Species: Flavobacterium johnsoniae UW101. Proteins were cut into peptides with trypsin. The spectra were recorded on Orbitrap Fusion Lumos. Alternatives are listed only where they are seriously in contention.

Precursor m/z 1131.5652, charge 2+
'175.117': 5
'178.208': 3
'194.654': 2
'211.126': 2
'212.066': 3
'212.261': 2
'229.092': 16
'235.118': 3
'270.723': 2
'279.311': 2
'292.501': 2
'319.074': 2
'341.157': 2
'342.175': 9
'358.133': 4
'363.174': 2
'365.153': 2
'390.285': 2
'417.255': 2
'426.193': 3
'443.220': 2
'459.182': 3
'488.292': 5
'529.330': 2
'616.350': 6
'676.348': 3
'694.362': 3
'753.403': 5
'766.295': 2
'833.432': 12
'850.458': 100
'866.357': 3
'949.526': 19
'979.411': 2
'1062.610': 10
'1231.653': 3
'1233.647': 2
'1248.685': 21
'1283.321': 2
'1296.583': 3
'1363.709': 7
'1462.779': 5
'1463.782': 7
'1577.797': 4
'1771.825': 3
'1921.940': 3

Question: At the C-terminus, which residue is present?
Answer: Arginine (R).

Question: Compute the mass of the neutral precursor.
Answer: Mass (neutral) 2261.116 Da, computed as (m/z − 1.00728) × 2.

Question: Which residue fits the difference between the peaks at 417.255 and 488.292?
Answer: The peaks are 71.037 apart, matching alanine (A) with residue mass 71.037.

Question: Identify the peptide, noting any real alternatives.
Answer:
1. NNLTNQDVDWLVPHQANKR (confident, 99%)

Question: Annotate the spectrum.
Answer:
  175.117 y1
  417.255 y3
  488.292 y4
  616.350 y5
  753.403 y6
  850.458 y7
  949.526 y8
  1062.610 y9
  1248.685 y10
  1363.709 y11
  1462.779 y12
  1577.797 y13
  229.092 b2
  342.175 b3
  443.220 b4
  833.432 y7-NH3
  1231.653 y10-NH3
  212.066 b2-NH3
  426.193 b4-NH3
  1296.583 b11-NH3
  235.118 int. PH
  358.133 int. NQD
  363.174 int. PHQ
  459.182 int. TNQD
  676.348 int. PHQANK
  1463.782 y12 M+1

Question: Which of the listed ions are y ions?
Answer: y1, y3, y4, y5, y6, y7, y8, y9, y10, y11, y12 and y13.

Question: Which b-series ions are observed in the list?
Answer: b2, b3 and b4.

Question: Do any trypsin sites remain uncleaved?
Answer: Cleavage was missed after K18, for a total of 1.